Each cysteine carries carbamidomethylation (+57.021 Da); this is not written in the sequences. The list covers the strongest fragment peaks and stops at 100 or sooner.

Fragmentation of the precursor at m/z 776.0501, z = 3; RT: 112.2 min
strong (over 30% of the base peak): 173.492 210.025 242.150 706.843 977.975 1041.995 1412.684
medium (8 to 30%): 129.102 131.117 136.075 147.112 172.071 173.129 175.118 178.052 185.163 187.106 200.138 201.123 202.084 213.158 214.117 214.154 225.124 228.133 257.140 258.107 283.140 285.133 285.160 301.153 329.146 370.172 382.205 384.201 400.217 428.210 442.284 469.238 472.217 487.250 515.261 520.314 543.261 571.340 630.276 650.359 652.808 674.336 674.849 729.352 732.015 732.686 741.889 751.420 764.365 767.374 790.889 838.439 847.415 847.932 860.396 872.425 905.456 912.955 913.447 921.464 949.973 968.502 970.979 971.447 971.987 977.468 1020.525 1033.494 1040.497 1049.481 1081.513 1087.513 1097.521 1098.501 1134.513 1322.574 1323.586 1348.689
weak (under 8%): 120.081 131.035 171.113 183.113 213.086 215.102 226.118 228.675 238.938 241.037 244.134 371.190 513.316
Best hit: GGVDVSGGVSVPDINLGEGHM[+15.9949]SVK - 0.90
Modifications: oxidation on M21
Share of listed intensity explained: 21%
Cleavages seen: 9 of 23
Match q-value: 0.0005
Source protein: AHNAK nucleoprotein (Ahnak, E9Q616)
Residues: 5341-5364
Order not shown by the fragments: G1-V3, S6-V11, P12-I14, G17-E18, G19-V23
Ions assigned: y1-18 = 129.102; y1 = 147.112; b3 = 214.117; a4 = 301.153; b4 = 329.146; a5 = 400.217; b5 = 428.210; y9(2+) = 487.250; y6 = 674.336; y13-64(2+) = 674.849; y13(2+) = 706.843; y15-18(2+) = 790.889; y8 = 860.396; y19(2+) = 949.973; b23-18(2+) = 1081.513; y10 = 1087.513; y13-64 = 1348.689; y13 = 1412.684

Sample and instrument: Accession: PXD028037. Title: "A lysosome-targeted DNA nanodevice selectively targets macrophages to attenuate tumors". This sample is of Mus musculus origin. The protease used was trypsin. The measurements used Orbitrap Fusion Lumos as the mass spectrometer and HCD for fragmentation.